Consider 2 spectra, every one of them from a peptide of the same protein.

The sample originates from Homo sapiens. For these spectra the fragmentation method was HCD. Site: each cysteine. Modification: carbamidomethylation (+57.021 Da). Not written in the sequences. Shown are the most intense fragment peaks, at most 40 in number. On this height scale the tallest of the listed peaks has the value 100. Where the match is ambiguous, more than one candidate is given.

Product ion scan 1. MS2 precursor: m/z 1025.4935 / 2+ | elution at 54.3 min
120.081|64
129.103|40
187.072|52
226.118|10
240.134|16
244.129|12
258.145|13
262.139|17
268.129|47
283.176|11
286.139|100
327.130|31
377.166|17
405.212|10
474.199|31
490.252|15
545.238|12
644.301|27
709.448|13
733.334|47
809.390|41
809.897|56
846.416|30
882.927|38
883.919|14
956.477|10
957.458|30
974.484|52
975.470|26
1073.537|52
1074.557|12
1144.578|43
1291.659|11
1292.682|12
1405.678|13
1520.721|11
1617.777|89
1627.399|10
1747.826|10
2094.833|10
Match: EGVFPDNFAVQINELDKD, probability 99%
Ions assigned:
b_3: 286.139
y_14: 1617.777
immonium F: 120.081
y_14++ M+1: 809.897
b_2: 187.072
y_8: 974.484
y_9: 1073.537
y_6: 733.334
b_3-H2O: 268.129
y_10: 1144.578
y_14++: 809.390
y_15++: 882.927
internal PDN: 327.130
internal FPDN: 474.199
y_7: 846.416
y_8-NH3: 957.458
internal PDNFAV: 644.301
y_3: 377.166
y_2: 262.139
y_4: 490.252
y_12: 1405.678
a_3: 258.145
internal PDNFA: 545.238
y_2-H2O: 244.129
y_13: 1520.721
y_11: 1291.659
y_15-NH3: 1747.826
y_8-H2O: 956.477

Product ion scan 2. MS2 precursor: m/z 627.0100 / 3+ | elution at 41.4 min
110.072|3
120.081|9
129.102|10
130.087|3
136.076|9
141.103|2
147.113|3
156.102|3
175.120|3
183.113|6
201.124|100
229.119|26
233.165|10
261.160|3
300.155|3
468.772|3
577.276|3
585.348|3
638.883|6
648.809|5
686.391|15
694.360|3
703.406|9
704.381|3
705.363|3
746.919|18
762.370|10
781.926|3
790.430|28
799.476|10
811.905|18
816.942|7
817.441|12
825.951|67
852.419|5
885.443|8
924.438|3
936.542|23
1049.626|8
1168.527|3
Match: DIASSENLLHLTANRPK, probability 99%
Ions assigned:
a_2: 201.124
y_15++: 825.951
y_14++: 790.430
b_2: 229.119
y_8: 936.542
y_13++: 746.919
y_6: 686.391
y_15-NH3++: 817.441
y_7: 799.476
y_1-H2O: 129.102
y_12++: 703.406
y_9: 1049.626
y_15-H2O++: 816.942
y_11++: 638.883
y_8++: 468.772
b_3: 300.155
immonium H: 110.072
y_1: 147.113
y_1-NH3: 130.087
y_14-NH3++: 781.926
y_5: 585.348

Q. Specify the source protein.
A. CD2-associated protein (CD2AP, Q9Y5K6).

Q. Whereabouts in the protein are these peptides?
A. EGVFPDNFAVQINELDKD (317-334), DIASSENLLHLTANRPK (479-495).

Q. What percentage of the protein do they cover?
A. They cover 5% of the protein, 35 of its 639 residues.